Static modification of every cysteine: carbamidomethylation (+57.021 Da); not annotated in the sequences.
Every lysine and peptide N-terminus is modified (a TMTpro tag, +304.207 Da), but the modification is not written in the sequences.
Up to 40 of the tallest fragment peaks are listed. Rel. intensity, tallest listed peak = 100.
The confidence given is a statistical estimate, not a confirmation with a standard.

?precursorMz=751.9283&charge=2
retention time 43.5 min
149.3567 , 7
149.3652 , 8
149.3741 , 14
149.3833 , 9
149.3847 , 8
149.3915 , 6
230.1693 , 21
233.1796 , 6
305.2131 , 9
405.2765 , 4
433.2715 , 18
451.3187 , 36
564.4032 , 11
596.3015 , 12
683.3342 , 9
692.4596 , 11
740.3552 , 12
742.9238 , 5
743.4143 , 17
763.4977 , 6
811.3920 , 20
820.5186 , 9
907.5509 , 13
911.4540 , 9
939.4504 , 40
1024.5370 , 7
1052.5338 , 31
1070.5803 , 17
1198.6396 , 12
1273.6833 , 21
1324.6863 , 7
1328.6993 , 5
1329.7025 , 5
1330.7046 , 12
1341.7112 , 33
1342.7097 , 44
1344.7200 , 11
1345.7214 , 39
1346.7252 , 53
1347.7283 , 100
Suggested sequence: QM(+31.99)SGAQIK
Confidence: 0.90
Chemical formula: C51[13C]14H113N13[15N]4O20S; Theoretical neutral mass: 1501.8420 Da; Precursor error: +0.1 ppm; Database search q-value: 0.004; Order not fixed by the main ion series: none
What each peak is: 939.45 (b6+); 451.32 (y1+); 1052.53 (b7+); 811.39 (b5+); 433.27 (b1+); 743.41 (precursor-NH3++); 1070.58 (y7+); 907.55 (y6+); 596.30 (b2+); 740.36 (b4+); 692.46 (y3+); 564.40 (y2+); 820.52 (y5+); 911.45 (a6+); 683.33 (b3+); 305.21 (tag ion); 1024.54 (a7+); 763.50 (y4+); 742.92 (precursor-H2O++); 405.28 (a1+)

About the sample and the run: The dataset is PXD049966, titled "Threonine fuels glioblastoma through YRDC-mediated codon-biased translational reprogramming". Origin (species): Homo sapiens. The study asks how threonine and the tRNA t6A-modifying enzyme YRDC support elevated translation in glioblastoma stem cells. Proteomes of patient-derived glioblastoma stem cells grown in control or threonine-altered medium were compared using multiplexed TMTpro labelling. Recorded for this sample: strain: GSC456; material: glioblastoma stem cells; health: glioblastoma; fraction: 04. Proteins were proteolysed with trypsin. The mass spectrometer used was Orbitrap Fusion Lumos, with HCD as the fragmentation method.